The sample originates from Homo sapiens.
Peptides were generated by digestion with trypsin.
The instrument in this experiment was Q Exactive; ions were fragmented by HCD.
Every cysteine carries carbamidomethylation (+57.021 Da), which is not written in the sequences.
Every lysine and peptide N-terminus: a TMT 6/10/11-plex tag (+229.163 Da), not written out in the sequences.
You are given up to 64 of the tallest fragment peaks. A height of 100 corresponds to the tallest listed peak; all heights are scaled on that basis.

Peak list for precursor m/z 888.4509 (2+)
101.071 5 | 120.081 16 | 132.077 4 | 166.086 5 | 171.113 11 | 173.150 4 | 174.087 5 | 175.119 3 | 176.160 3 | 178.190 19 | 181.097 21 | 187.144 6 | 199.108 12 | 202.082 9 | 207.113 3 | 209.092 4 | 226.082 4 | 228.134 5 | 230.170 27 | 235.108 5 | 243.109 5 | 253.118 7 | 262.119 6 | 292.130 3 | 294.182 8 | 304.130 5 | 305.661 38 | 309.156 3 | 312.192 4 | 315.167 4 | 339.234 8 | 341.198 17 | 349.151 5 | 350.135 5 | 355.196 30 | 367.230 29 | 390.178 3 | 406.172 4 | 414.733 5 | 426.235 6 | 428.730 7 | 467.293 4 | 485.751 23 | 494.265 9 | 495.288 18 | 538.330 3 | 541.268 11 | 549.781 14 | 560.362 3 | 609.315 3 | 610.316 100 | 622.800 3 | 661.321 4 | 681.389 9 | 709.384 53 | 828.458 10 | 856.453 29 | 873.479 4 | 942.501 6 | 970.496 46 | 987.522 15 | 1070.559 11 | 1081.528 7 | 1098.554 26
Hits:
1) HQDVFNQPTLNSF | firm, 99%
Calculated mass: 1774.8841 Da; Precursor mass error: +1.7 ppm; Measured neutral mass: 1774.887 Da
Peak identities: {"imm. Q": 101.071, "imm. F": 120.081, "y_1": 166.086, "internal-PT-CO": 171.113, "internal-NS-CO": 174.087, "internal-PT-H2O": 181.097, "internal-PT": 199.108, "internal-NS": 202.082, "internal-LN": 228.134, "whole tag": 230.170, "y_2-H2O": 235.108, "internal-NQ": 243.109, "y_2": 253.118, "internal-FN": 262.119, "internal-PTL-H2O": 294.182, "internal-PTL": 312.192, "internal-LNS": 315.167, "a_1": 339.234, "y_3-H2O": 349.151, "y_3-NH3": 350.135, "b_1": 367.230, "internal-FNQ": 390.178, "internal-PTLN": 426.235, "a_2": 467.293, "b_6++": 485.751, "b_2": 495.288, "b_7-NH3++": 541.268, "b_7++": 549.781, "b_3": 610.316, "y_6-NH3": 661.321, "a_4": 681.389, "b_4": 709.384, "a_5": 828.458, "b_5": 856.453, "a_6": 942.501, "b_6": 970.496, "a_7": 1070.559, "b_7-NH3": 1081.528, "b_7": 1098.554}